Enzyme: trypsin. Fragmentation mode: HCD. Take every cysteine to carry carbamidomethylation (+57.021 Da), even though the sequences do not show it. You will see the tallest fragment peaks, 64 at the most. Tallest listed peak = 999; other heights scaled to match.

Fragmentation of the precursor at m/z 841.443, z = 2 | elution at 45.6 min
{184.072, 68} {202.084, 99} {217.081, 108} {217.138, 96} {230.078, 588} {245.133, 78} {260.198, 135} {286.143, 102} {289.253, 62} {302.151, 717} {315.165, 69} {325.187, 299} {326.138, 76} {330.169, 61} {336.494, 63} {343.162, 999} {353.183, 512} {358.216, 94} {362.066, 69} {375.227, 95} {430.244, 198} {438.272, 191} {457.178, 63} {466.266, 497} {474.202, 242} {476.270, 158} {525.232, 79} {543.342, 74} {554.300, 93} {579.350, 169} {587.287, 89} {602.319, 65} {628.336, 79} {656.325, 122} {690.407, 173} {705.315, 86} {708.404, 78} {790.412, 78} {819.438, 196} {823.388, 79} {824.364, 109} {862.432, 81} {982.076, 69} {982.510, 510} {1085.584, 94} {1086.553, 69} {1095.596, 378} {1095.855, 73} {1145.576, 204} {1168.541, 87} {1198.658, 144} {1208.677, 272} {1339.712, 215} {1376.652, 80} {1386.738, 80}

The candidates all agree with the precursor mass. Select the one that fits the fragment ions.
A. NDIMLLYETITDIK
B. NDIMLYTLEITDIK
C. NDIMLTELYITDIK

Select A (NDIMLLYETITDIK).

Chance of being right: 99%
Assigned peaks:
a2: 202.084
internal-TD: 217.081
internal-IM-CO: 217.138
b2: 230.078
internal-IM: 245.133
y2: 260.198
a3: 315.165
b3-NH3: 326.138
internal-ITD: 330.169
b3: 343.162
internal-IML: 358.216
y3: 375.227
b4-NH3: 457.178
b4: 474.202
y4: 476.270
b5: 587.287
y6: 690.407
y7: 819.438
y8: 982.510
y9: 1095.596
y10: 1208.677
y11: 1339.712